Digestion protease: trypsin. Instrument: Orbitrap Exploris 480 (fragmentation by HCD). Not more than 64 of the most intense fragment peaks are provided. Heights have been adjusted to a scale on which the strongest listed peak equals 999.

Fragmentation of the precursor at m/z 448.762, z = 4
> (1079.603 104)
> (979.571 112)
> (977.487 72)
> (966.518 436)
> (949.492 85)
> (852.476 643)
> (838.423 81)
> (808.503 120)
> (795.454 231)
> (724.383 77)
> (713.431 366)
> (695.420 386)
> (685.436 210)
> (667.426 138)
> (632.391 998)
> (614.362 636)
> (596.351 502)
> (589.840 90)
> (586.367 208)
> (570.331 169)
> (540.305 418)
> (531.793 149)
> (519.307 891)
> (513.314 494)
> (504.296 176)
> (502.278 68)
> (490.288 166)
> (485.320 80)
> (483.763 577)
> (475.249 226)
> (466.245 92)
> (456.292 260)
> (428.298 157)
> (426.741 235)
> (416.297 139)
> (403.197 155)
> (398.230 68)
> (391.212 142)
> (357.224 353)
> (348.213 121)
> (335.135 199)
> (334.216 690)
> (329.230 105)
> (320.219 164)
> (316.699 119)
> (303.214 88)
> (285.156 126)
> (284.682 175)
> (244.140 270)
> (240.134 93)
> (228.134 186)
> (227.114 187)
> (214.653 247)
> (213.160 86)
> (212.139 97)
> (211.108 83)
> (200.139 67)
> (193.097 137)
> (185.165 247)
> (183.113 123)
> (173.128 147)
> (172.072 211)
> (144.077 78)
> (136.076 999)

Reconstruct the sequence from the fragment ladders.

The precursor appears at m/z 448.762 with charge 4+; its neutral mass is 1791.019 Da.

Reading the y ions from the C-terminus, with water plus a proton (19.018) as the start:
y2 303.214: +284.196 = a gap (could be K + R, in either order)
y3 416.297: +113.083 = L/I
y4 519.307: +103.010 = C
y5 632.391: +113.084 = L/I
y6 795.454: +163.063 = Y
y7 852.476: +57.022 = G
y8 966.518: +114.042 = N
y9 1079.603: +113.085 = L/I
Subtracting the last y ion from MH+: 712.42 = residues left unassigned

For the b series, read from the N-terminus and start from a proton (1.007):
b2 244.140: +243.133 = a gap (could be D + K, or R + S, in either order)
b3 357.224: +113.084 = L/I
b4 456.292: +99.068 = V
b5 513.314: +57.022 = G
b6 614.362: +101.048 = T
b7 713.431: +99.069 = V

These steps get as far as {243.133}LVGTVLNGYLCL{284.196}, leaving the gaps open. Mass does not tell L from I, so L stands for either.

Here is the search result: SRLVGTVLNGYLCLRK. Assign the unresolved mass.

The gap of 243.133 is SR, calculated 243.133.
The gap of 284.196 is RK, calculated 284.196.
Calculated mass 1791.019 Da; observed 1791.019 Da.

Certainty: almost certain
Ions assigned: {"136.076": "Imm-Y", "144.077": "int. NG-CO", "172.072": "int. NG", "185.165": "int. LV-CO", "200.139": "y3-NH3++", "213.160": "int. LV", "227.114": "b2-NH3", "228.134": "int. LN", "244.140": "b2", "285.156": "int. LNG", "303.214": "y2", "316.699": "y5++", "329.230": "a3", "335.135": "int. NGY", "348.213": "b7-H2O++", "357.224": "b3", "398.230": "y6++", "416.297": "y3", "426.741": "y7++", "428.298": "a4", "456.292": "b4", "475.249": "y8-NH3++", "483.763": "y8++", "485.320": "a5", "490.288": "b10-H2O++", "502.278": "y4-NH3", "513.314": "b5", "519.307": "y4", "531.793": "y9-NH3++", "540.305": "y9++", "586.367": "a6", "589.840": "y10++", "596.351": "b6-H2O", "614.362": "b6", "632.391": "y5", "685.436": "a7", "695.420": "b7-H2O", "713.431": "b7", "795.454": "y6", "808.503": "b8-H2O", "852.476": "y7", "949.492": "y8-NH3", "966.518": "y8", "979.571": "b10-H2O", "1079.603": "y9"}